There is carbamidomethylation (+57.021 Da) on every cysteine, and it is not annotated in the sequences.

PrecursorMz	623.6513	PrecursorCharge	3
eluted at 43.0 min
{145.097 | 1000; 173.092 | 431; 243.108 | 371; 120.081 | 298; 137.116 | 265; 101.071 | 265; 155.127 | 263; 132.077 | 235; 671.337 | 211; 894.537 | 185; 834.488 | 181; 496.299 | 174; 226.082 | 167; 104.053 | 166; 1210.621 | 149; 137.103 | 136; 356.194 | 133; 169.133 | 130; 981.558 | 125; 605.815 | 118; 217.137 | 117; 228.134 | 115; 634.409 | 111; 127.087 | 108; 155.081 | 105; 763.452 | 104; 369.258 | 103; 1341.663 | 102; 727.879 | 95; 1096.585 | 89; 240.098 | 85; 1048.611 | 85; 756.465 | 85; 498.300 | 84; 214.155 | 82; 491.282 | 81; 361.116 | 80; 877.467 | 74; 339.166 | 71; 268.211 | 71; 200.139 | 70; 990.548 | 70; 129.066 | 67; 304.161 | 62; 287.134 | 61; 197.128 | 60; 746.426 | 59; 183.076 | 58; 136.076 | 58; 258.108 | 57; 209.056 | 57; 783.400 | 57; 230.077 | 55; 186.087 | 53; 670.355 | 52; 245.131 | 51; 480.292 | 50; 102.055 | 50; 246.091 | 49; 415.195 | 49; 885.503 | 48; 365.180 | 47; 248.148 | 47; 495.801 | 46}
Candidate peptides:
* TANQLMNDFAEK(+8)ETLK(+8) (very strong, 99%)
Modified residues: a heavy SILAC label on K12 and a heavy SILAC label on K16 | Formula: C67[13C]12H129N17[15N]4O28S | Theoretical neutral mass: 1867.9321 Da | Error: +0.0 ppm | Share of listed intensity explained: 69% | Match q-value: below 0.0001 | From protein: DNA repair protein RAD50 (RAD50, Q92878) | Residues: 410-425 | Organism: Homo sapiens | Stretches of unproven order: T1-A2
Assigned peaks:
101.071 immonium Q
102.055 immonium E
104.053 immonium M
120.081 immonium F
137.116 y1-H2O
145.097 a2
155.081 b2-H2O
155.127 y1
173.092 b2
186.087 int AN
217.137 int LM-CO
230.077 int ND
243.108 int NQ
245.131 int LM
246.091 int MN
268.211 y2
287.134 b3
356.194 int NQL
361.116 int MND
369.258 y3
415.195 b4
480.292 y4-H2O
491.282 y8^2
498.300 y4
605.815 y10^2
634.409 y5
671.337 y11^2
727.879 y12^2
746.426 y6-NH3
763.452 y6
783.400 y13-NH3^2
834.488 y7
981.558 y8
1096.585 y9
1210.621 y10
1341.663 y11

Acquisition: The sample comes from Homo sapiens. Conditions of this sample: strain: HEK293T; material: nuclear extract pull-down; extract: mononucleosome pull-down, in-gel digest; bait: H2AK119ub1 mononucleosome and unmodified H2A mononucleosome mixed. Digestion: trypsin. Acquired on Q Exactive with HCD.